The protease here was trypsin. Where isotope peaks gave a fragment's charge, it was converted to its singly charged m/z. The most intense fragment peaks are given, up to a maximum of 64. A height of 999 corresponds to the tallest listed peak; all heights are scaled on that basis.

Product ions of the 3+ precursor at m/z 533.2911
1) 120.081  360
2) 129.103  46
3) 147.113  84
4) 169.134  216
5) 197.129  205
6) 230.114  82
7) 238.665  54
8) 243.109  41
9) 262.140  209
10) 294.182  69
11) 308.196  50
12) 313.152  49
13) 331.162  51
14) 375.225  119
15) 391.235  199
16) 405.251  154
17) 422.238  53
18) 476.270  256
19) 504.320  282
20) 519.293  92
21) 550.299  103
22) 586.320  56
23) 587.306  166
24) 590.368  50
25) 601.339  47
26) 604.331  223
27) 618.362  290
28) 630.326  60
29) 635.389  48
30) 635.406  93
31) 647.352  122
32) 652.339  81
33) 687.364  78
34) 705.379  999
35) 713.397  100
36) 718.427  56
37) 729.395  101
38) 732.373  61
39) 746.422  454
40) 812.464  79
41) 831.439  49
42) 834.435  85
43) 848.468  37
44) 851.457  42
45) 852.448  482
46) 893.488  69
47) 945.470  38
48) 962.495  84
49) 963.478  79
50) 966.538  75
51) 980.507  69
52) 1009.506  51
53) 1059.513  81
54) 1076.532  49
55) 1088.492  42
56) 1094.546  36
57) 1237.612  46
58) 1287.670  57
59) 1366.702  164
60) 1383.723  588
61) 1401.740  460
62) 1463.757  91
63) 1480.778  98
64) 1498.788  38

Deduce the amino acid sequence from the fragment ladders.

The precursor appears at m/z 533.2911 with charge 3+; its neutral mass is 1596.851 Da.

Here is the y series, read from the C-terminus and starting from water plus a proton (19.018):
y1 147.113: +128.095 = K
y2 262.140: +115.027 = D
y3 375.225: +113.085 = L/I
y4 476.270: +101.045 = T
y5 604.331: +128.061 = Q
y6 705.379: +101.048 = T
y7 852.448: +147.069 = F
y8 980.507: +128.059 = Q
y9 1094.546: +114.039 = N
y? 1401.740: +307.194 = a gap that this step does not resolve
y? 1498.788: +97.048 = P
From the final y ion to the full peptide (MH+): 99.07 = V

Take a proton (1.007) as the start and read the b series from the N-terminus:
b2 197.129: +196.122 = a gap consistent with P + V
b3 294.182: +97.053 = P
b4 391.235: +97.053 = P
b5 504.320: +113.085 = L/I
b6 618.362: +114.042 = N
b7 746.422: +128.060 = Q
b8 893.488: +147.066 = F

The peptide in the match is VPPPINQFTQTLDK, at 1596.851 Da by calculation. The steps do not tell L from I, so the letters chosen there are not shown by the ladders.

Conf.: 99%
Fragment assignments:
- 120.081: immonium F
- 129.103: y1-H2O
- 147.113: y1
- 169.134: a2
- 197.129: b2
- 230.114: int. TQ
- 243.109: int. NQ
- 262.140: y2
- 294.182: b3
- 308.196: int. PPI
- 313.152: int. TQT-H2O
- 331.162: int. TQT
- 375.225: y3
- 391.235: b4
- 405.251: int. PPPI
- 422.238: int. PPIN
- 476.270: y4
- 504.320: b5
- 519.293: int. PPPIN
- 550.299: int. PPINQ
- 586.320: y5-H2O
- 587.306: y5-NH3
- 590.368: a6
- 601.339: b6-NH3
- 604.331: y5
- 618.362: b6
- 647.352: int. PPPINQ
- 687.364: y6-H2O
- 705.379: y6
- 718.427: a7
- 729.395: b7-NH3
- 746.422: b7
- 834.435: y7-H2O
- 852.448: y7
- 893.488: b8
- 962.495: y8-H2O
- 963.478: y8-NH3
- 980.507: y8
- 1076.532: y9-H2O
- 1094.546: y9
- 1287.670: y11-NH3
- 1383.723: y12-H2O
- 1401.740: y12
- 1480.778: y13-H2O
- 1498.788: y13